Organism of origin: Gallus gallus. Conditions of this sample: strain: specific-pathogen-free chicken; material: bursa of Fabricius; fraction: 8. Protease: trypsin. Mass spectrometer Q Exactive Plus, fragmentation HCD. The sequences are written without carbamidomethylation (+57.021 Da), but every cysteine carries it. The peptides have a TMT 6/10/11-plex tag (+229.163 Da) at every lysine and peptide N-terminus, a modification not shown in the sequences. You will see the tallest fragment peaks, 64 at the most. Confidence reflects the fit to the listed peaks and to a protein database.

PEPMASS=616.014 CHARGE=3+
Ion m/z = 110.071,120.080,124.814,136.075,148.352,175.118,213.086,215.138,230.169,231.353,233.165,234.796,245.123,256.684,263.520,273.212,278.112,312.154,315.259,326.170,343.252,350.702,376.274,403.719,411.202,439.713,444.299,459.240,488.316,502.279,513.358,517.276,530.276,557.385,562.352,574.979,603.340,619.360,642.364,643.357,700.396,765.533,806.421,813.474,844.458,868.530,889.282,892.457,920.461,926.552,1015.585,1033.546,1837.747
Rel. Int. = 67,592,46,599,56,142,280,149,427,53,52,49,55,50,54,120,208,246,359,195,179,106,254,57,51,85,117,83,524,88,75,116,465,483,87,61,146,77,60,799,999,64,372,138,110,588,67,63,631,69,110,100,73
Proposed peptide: DNAIYNLLPDIISR
ID confidence: 99%
Explained intensity: 58% | Bond coverage: 10 of 13 | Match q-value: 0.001 | Order taken from the database: D1-N2, I11-S13
Fragment annotation:
175.118,y1
488.316,y4
603.340,y5
700.396,y6
350.702,y6²⁺
813.474,y7
926.552,y8
459.240,b2
530.276,b3
643.357,b4
806.421,b5
920.461,b6
1033.546,b7
245.123,y2-NH3
502.279,a3
213.086,int(PD)
278.112,int(YN)
326.170,int(LPD)
136.075,immonium Y
230.169,cleaved tag